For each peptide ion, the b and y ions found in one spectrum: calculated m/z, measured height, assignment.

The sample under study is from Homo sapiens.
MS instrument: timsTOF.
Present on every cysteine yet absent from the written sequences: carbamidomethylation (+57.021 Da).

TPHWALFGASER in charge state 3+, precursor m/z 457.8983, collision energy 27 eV
<pre>
> 336.167=70 <b3>
> 391.194=73 <y3>
> 462.231=42 <y4>
> 519.252=97 <y5>
> 522.246=89 <b4>
> 593.283=74 <b5>
> 666.321=100 <y6>
> 706.367=83 <b6>
> 779.405=96 <y7>
> 853.436=43 <b7>
> 910.457=45 <b8>
</pre>

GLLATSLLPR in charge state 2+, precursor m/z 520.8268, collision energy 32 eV
<pre>
> 284.197=79 <b3>
> 385.256=36 <y3>
> 498.340=46 <y4>
> 585.372=33 <y5>
> 686.420=100 <y6>
> 757.457=91 <y7>
> 870.541=8 <y8>
</pre>

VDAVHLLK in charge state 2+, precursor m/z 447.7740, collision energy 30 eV
<pre>
> 215.103=24 <b2>
> 286.140=13 <b3>
> 373.281=21 <y3>
> 385.208=9 <b4>
> 510.340=100 <y4>
> 522.267=15 <b5>
> 609.408=42 <y5>
> 635.351=6 <b6>
> 680.445=62 <y6>
> 748.435=16 <b7>
> 795.472=78 <y7>
</pre>

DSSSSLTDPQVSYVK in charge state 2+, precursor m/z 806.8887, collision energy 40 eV
<pre>
> 377.130=52 <b4>
> 409.245=60 <y3>
> 464.162=88 <b5>
> 496.277=100 <y4>
> 577.246=48 <b6>
> 678.294=30 <b7>
> 723.404=34 <y6>
> 793.321=41 <b8>
> 820.456=38 <y7>
> 935.483=58 <y8>
> 1036.531=41 <y9>
> 1117.501=32 <b11>
> 1149.615=42 <y10>
> 1236.647=28 <y11>
</pre>

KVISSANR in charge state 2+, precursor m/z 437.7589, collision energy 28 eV
<pre>
> 360.199=4 <y3>
> 447.231=24 <y4>
> 515.319=20 <b5>
> 534.263=40 <y5>
> 586.356=31 <b6>
> 647.347=100 <y6>
> 700.399=18 <b7>
> 746.416=22 <y7>
</pre>

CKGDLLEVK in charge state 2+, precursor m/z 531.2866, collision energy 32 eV
<pre>
> 289.133=52 <b2>
> 346.154=48 <b3>
> 375.224=51 <y3>
> 461.181=79 <b4>
> 574.265=49 <b5>
> 601.392=44 <y5>
> 687.349=36 <b6>
> 716.419=70 <y6>
> 773.440=100 <y7>
> 816.392=59 <b7>
> 901.535=66 <y8>
</pre>

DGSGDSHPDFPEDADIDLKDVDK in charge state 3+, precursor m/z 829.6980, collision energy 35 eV
<pre>
> 621.239=66 <b12 2+>
> 656.227=72 <b7>
> 736.859=76 <y13 2+>
> 828.326=86 <b16 2+>
> 832.441=51 <y7>
> 868.307=27 <b9>
> 916.433=100 <y16 2+>
> 945.525=55 <y8>
> 1015.375=20 <b10>
> 1063.943=78 <b20 2+>
> 1113.477=86 <b21 2+>
</pre>